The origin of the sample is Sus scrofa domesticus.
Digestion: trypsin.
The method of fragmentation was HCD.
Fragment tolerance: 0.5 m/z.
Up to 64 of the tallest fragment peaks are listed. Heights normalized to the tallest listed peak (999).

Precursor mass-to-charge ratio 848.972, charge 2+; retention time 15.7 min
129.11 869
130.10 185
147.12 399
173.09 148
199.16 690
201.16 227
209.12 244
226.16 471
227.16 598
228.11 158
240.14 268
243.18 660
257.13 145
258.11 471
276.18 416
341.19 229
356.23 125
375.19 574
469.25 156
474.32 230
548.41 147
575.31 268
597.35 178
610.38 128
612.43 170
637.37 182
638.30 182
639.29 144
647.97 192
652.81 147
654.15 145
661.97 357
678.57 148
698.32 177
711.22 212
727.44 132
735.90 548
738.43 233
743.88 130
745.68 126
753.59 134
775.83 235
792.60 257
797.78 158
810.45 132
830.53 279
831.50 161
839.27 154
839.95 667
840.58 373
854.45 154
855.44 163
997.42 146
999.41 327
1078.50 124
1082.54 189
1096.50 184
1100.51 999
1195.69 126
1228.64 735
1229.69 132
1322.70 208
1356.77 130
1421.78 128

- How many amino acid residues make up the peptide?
  It has 14 residues.

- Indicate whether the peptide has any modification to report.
  Yes - carbamidomethylation on C7.

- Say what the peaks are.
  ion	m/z
y(1) +K	147.12
y(2) +E	276.18
y(3) +V	375.19
y(4) +V	474.32
y(5) +T	575.31
y(6) +Y	738.43
y(8) +C[+57.0215]T	999.41
y(9) +T	1100.51
y(10) +K	1228.64
y(11) +K	1356.77
y(12)++ +N	735.90
y(13)++ +L	792.60
b(2) +IL	227.16
b(3) +N	341.19
b(4) +K	469.25
b(5) +K	597.35
b(6) +T	698.32
b(10)++	612.43
b(11) +V	1322.70
b(11)++	661.97
b(12) +V	1421.78
y(1)-H2O	129.11
y(2)-H2O	258.11
y(9)-H2O	1082.54
b(2)-H2O	209.12
a(2)	199.16
a(7)	830.53
a(10)	1195.69
prec-H2O++	839.95
y(10) 13C	1229.69

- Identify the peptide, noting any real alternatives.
  ILNKKTC[+57.0215]TYTVVEK (confidence 0.99)

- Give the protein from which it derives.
  Beta-microseminoprotein (MSMB, O02826), residues 84 to 97 (shared; other genes: 2).